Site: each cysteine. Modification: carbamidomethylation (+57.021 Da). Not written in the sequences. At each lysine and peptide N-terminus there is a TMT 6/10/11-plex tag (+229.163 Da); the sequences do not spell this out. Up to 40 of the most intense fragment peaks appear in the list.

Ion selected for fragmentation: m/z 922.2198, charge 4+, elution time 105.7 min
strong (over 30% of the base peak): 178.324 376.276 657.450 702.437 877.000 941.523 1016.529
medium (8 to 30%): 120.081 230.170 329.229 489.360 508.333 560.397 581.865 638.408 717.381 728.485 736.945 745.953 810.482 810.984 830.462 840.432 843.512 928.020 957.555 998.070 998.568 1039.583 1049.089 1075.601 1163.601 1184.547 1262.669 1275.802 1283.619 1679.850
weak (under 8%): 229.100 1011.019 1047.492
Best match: IGEGMLADFVSQTSPMIPSIVVHCVNEIEQR
Confidence: strong
Other contenders: nothing close
Chemical formula: C157[13C]4H262N41[15N]O50S3 | Theoretical neutral mass: 3684.8517 Da | Explained intensity: 24% | Bond coverage: 10 of 30 | From protein: Rac GTPase-activating protein 1 (RACGAP1, Q9H0H5) | Protein positions: 346-376 | Species: Homo sapiens | Measured neutral mass: 3684.850 Da
Peak annotations:
1047.49 y8
1184.55 y9
1283.62 y10
1679.85 y14
840.43 y14++
1011.02 y17++
717.38 b5
830.46 b6
1016.53 b8
1163.60 b9
1262.67 b10
120.08 F immonium
230.17 whole tag

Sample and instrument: Origin (species): Homo sapiens. Experimental condition: material: cultured cells. enzyme=trypsin. Recorded with HCD fragmentation (instrument: Orbitrap Fusion Lumos).